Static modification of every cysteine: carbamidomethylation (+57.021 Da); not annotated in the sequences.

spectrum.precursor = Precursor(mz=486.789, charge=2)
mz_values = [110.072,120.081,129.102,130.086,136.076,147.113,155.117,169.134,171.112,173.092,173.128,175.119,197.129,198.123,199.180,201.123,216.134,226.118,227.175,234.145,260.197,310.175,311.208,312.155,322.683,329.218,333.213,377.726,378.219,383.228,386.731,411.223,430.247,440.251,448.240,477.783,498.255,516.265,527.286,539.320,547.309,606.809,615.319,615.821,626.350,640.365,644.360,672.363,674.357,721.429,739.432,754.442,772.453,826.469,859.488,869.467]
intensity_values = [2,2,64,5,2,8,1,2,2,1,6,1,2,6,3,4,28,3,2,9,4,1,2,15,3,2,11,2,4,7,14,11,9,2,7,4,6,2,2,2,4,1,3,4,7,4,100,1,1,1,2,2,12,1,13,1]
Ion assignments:
147.113,y1
234.145,y2
333.213,y3
448.240,y4
547.309,y5
644.360,y6
322.683,y6(2+)
772.453,y7
386.731,y7(2+)
859.488,y8
430.247,y8(2+)
201.123,b2
329.218,b3
640.365,b6
739.432,b7
826.469,b8
129.102,y1-H2O
130.086,y1-NH3
216.134,y2-H2O
626.350,y6-H2O
754.442,y7-H2O
377.726,y7-H2O(2+)
378.219,y7-NH3(2+)
311.208,b3-H2O
721.429,b7-H2O
173.128,a2
477.783,precursor-H2O(2+)
169.134,internal PV-CO
197.129,internal PV
312.155,internal PVD
411.223,internal PVDV
440.251,internal KPVD
498.255,internal PVDVS
Interpretation: LSKPVDVSK
Estimated confidence: almost certain, 99%
Other candidates: none
Mods: none
Molecular formula: C43H77N11O14
Matched intensity: 87%
Cleavages seen: 8 of 8
Organism: Homo sapiens
Precursor neutral mass: 971.563 Da

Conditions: The sample derives from Homo sapiens. Frag. method: HCD.